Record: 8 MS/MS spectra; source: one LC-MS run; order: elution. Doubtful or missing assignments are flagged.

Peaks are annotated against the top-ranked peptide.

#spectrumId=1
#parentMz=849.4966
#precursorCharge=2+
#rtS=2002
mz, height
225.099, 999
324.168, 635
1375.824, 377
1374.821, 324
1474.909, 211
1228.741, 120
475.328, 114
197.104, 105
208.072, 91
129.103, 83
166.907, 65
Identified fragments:
| m/z | ion |
|---|---|
| 475.328 | y4 |
| 1374.821 | y12 |
| 225.099 | b2 +SH |
| 324.168 | b3 +V |
| 129.103 | y1-H2O |
| 197.104 | a2 |
| 1375.824 | y12 iso1 |
What it could be:
* SHVFSIIARPDSLKK 0.60
* other 0.40
Observed mass: 1696.979 Da

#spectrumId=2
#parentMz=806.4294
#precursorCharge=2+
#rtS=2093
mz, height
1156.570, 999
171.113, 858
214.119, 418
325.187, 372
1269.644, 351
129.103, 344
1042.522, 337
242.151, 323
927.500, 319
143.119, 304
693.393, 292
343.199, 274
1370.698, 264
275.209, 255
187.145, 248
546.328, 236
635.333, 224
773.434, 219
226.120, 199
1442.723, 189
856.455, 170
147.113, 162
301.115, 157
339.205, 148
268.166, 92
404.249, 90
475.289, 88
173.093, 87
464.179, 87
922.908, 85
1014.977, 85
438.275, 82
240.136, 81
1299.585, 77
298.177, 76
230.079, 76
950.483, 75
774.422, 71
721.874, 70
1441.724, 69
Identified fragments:
| m/z | ion |
|---|---|
| 147.113 | y1 +K |
| 275.209 | y2 +K |
| 404.249 | y3 +E |
| 475.289 | y4 +A |
| 546.328 | y5 +A |
| 693.393 | y6 +F |
| 856.455 | y7 +Y |
| 927.500 | y8 +A |
| 1042.522 | y9 +D |
| 1156.570 | y10 +N |
| 1269.644 | y11 +I |
| 635.333 | y11²⁺ |
| 1370.698 | y12 +T |
| 1441.724 | y13 +A |
| 171.113 | b2 +VA |
| 242.151 | b3 +A |
| 343.199 | b4 +T |
| 129.103 | y1-H2O |
| 325.187 | b4-H2O |
| 438.275 | b5-H2O |
| 143.119 | a2 |
| 173.093 | int AT |
| 230.079 | int ND |
| 301.115 | int NDA |
| 464.179 | int NDAY |
What it could be:
* VAATINDAYFAAEKK 0.99
Elemental formula: C73H114N18O23 | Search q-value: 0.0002 | Observed mass: 1610.844 Da

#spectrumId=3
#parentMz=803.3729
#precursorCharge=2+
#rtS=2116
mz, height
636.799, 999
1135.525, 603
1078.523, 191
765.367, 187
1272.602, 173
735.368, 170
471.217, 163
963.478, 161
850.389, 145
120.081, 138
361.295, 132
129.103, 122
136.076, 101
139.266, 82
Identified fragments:
| m/z | ion |
|---|---|
| 735.368 | y7 |
| 850.389 | y8 +D |
| 963.478 | y9 +L |
| 1135.525 | y11 +GD |
| 1272.602 | y12 +H |
| 636.799 | y12²⁺ |
| 471.217 | b3 +WFH |
| 120.081 | imm(F) |
What it could be:
* WFHGDLDTTEAASR 0.90
Elemental formula: C70H100N20O24 | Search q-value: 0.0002 | Observed mass: 1604.731 Da

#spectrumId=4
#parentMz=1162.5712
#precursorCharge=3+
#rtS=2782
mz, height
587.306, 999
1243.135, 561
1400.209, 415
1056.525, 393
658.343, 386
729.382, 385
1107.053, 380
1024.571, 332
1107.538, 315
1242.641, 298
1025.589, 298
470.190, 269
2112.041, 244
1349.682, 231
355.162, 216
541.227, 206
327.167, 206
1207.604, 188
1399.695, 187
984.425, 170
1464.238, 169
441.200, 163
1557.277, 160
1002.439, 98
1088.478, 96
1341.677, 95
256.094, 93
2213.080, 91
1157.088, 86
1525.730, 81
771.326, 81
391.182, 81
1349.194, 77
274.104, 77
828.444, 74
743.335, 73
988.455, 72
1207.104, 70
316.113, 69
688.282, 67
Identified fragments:
| m/z | ion |
|---|---|
| 391.182 | y3 +EDK |
| 587.306 | y5 +PV |
| 658.343 | y6 +A |
| 729.382 | y7 +A |
| 828.444 | y8 +V |
| 1024.571 | y10 +PV |
| 1341.677 | y13 +STE |
| 2112.041 | y20 |
| 1056.525 | y20²⁺ |
| 2213.080 | y21 +T |
| 1107.053 | y21²⁺ |
| 1207.104 | y23²⁺ +TV |
| 1242.641 | y24²⁺ +A |
| 1349.194 | y26²⁺ +NV |
| 1399.695 | y27²⁺ +T |
| 1464.238 | y28²⁺ +E |
| 1557.277 | y30²⁺ +DA |
| 274.104 | b3 +EGS |
| 688.282 | b7 |
| 1002.439 | b10 +TNV |
| 256.094 | b3-H2O |
| 355.162 | b4-H2O |
| 470.190 | b5-H2O |
| 541.227 | b6-H2O |
| 771.326 | b8-H2O |
| 984.425 | b10-H2O |
| 316.113 | int DAE |
| 441.200 | int PVED |
| 1207.604 | y23²⁺ iso1 |
| 1243.135 | y24²⁺ iso1 |
What it could be:
* EGSVDAETNVATVTPTEGEKESTEPVVAAPVEDK 0.90
Elemental formula: C146H237N37O61 | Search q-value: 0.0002 | Observed mass: 3484.692 Da

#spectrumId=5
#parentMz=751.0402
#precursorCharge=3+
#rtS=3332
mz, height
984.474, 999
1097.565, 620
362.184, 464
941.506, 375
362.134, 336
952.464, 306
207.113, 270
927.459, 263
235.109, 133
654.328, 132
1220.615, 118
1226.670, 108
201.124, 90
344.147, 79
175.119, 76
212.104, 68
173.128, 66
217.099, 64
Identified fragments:
| m/z | ion |
|---|---|
| 175.119 | y1 +R |
| 654.328 | y5 |
| 927.459 | y8 +SSV |
| 984.474 | y9 +G |
| 1097.565 | y10 +I |
| 952.464 | y17²⁺ |
| 235.109 | b2 +FS |
| 217.099 | b2-H2O |
| 207.113 | a2 |
| 173.128 | int SL-CO |
| 201.124 | int SL |
| 344.147 | int DVE |
What it could be:
* FSLGDVEDYKIGSSVTQYSR 0.90
Elemental formula: C99H151N25O35 | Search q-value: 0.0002 | Observed mass: 2250.099 Da

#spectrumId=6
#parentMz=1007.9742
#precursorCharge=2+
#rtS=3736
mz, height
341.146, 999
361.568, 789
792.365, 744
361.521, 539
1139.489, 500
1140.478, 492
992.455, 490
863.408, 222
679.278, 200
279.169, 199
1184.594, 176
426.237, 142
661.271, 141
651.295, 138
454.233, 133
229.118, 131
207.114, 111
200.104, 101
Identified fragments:
| m/z | ion |
|---|---|
| 279.169 | y2 +FL |
| 679.278 | b5 |
| 792.365 | b6 +I |
| 863.408 | b7 +A |
| 992.455 | b8 +E |
| 1139.489 | b9 +M(+15.99) |
| 661.271 | b5-H2O |
| 341.146 | int PQD |
| 454.233 | int PQDI |
What it could be:
* HYNTYIAEM(+15.99)PQDIGSFL 0.90
Elemental formula: C91H131N21O29S | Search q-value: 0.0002 | Observed mass: 2013.934 Da

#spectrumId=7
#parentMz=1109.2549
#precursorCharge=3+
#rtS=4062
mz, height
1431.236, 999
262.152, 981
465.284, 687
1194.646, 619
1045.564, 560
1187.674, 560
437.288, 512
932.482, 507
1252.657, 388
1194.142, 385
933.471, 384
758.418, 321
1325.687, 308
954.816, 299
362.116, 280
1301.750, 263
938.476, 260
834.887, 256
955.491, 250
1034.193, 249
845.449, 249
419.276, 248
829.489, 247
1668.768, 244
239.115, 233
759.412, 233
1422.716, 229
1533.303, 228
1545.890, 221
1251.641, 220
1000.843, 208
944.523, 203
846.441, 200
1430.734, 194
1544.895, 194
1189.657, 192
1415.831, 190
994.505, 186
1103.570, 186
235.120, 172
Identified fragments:
| m/z | ion |
|---|---|
| 262.152 | y2 +SR |
| 758.418 | y7 |
| 845.449 | y8 +S |
| 932.482 | y9 +S |
| 1045.564 | y10 +L |
| 1325.687 | y24²⁺ |
| 1431.236 | y26²⁺ +PN |
| 465.284 | b4 |
| 994.505 | b9 |
| 1422.716 | y26-NH3²⁺ |
| 437.288 | a4 |
| 1103.570 | precursor-NH3³⁺ |
What it could be:
* IITHPNFNGNTLDNDIM(+15.99)LIKLSSPATLNSR 0.90
Elemental formula: C144H237N41O47S | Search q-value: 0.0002 | Observed mass: 3324.743 Da

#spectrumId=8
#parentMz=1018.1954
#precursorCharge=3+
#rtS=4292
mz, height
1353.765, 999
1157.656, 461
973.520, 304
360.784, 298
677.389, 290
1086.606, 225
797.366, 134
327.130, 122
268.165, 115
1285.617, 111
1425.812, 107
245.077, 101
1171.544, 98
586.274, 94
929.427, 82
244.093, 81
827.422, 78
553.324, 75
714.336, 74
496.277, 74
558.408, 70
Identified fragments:
| m/z | ion |
|---|---|
| 973.520 | y9 |
| 1086.606 | y10 +L |
| 1157.656 | y11 +A |
| 1353.765 | y13 +PV |
| 677.389 | y13²⁺ |
| 586.274 | b5 |
| 929.427 | b8 +VED |
| 1171.544 | b10 +EL |
| 797.366 | b7-NH3 |
| 244.093 | int NE |
| 245.077 | int ED |
| 268.165 | int APV |
| 496.277 | int PVALD |
What it could be:
* VNKEDVEDELLNETAPVALDEGDIALLK 0.90
Elemental formula: C132H218N32O50 | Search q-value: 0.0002 | Observed mass: 3051.564 Da

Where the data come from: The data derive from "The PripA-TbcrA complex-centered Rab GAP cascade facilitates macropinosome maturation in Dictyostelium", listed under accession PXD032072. This sample is of Dictyostelium discoideum origin. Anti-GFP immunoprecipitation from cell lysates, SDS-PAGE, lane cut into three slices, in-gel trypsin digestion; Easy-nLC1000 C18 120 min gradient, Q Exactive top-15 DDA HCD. Proteins were digested with trypsin. Fragmentation by HCD; spectra measured on Q Exactive.